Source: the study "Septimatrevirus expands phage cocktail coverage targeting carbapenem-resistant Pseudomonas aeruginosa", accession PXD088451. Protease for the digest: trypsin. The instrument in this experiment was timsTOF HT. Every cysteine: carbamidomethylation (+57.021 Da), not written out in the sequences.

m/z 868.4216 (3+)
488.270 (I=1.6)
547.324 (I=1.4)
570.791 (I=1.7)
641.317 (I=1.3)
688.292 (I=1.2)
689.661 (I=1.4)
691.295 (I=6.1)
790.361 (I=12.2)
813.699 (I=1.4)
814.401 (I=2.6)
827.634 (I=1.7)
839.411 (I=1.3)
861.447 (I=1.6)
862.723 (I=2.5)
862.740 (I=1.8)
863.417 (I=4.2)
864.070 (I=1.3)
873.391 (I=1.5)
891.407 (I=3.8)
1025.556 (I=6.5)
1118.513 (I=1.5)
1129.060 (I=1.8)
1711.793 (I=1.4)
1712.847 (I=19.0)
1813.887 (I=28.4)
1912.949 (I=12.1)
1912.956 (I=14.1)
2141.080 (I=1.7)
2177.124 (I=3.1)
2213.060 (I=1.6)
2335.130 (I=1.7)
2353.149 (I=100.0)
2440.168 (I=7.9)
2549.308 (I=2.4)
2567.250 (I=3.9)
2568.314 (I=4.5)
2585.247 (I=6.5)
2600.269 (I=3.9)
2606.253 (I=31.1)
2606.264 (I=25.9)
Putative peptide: YSPDDLVTPQEFADPHFAAINQK
Certainty: probable, 90%
PTMs: none | Monoisotopic mass: 2602.2340 Da | Explained intensity: 65% | Cleavages seen: 8 of 22 | Protein match: Terminase small subunit (A0A6M4B776) | Residues: 5-27 | Neutral mass: 2602.243 Da | Termini: one end was not made by the enzyme
Fragment matches: y10++ 570.79, PDDLVT internal 641.32, PQEFAD internal 688.29, b6 691.30, b7 790.36, precursor-NH3+++ 862.74, a8 863.42, b8-H2O 873.39, b8 891.41, y9 1025.56, y15 1712.85, y16 1813.89, y17 1912.96, y19 2141.08, y21-H2O 2335.13, y21 2353.15, y22 2440.17